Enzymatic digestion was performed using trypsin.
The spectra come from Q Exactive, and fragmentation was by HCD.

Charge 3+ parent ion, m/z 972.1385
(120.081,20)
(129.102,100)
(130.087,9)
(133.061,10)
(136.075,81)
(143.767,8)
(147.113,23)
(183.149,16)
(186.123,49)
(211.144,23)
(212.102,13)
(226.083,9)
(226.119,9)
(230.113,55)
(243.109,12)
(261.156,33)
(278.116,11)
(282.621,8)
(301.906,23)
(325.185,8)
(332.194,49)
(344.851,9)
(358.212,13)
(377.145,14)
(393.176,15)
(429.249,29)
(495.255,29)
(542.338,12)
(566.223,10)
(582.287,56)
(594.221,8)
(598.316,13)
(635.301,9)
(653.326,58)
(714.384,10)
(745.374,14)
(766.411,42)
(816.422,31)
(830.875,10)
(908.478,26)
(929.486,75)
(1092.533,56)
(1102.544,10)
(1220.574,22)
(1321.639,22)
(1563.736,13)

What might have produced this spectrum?
DSGKPIFAIGDSYNQTQYYLASYANK
Confidence in the match: confident

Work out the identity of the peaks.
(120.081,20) [immonium F]
(129.102,100) [y1-H2O]
(130.087,9) [y1-NH3]
(133.061,10) [none]
(136.075,81) [immonium Y]
(143.767,8) [none]
(147.113,23) [y1]
(183.149,16) [internal-PI-CO]
(186.123,49) [internal-GK]
(211.144,23) [internal-PI]
(212.102,13) [internal-QT-H2O]
(226.083,9) [none]
(226.119,9) [none]
(230.113,55) [internal-QT]
(243.109,12) [internal-NQ]
(261.156,33) [y2]
(278.116,11) [none]
(282.621,8) [none]
(301.906,23) [none]
(325.185,8) [none]
(332.194,49) [y3]
(344.851,9) [none]
(358.212,13) [internal-PIF]
(377.145,14) [none]
(393.176,15) [internal-TQY]
(429.249,29) [internal-PIFA]
(495.255,29) [y4]
(542.338,12) [none]
(566.223,10) [none]
(582.287,56) [y5]
(594.221,8) [none]
(598.316,13) [b6]
(635.301,9) [none]
(653.326,58) [y6]
(714.384,10) [none]
(745.374,14) [b7]
(766.411,42) [y7]
(816.422,31) [b8]
(830.875,10) [none]
(908.478,26) [none]
(929.486,75) [none]
(1092.533,56) [y9]
(1102.544,10) [none]
(1220.574,22) [y10]
(1321.639,22) [y11]
(1563.736,13) [y13]

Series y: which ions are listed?
y1, y2, y3, y4, y5, y6, y7, y9, y10, y11 and y13.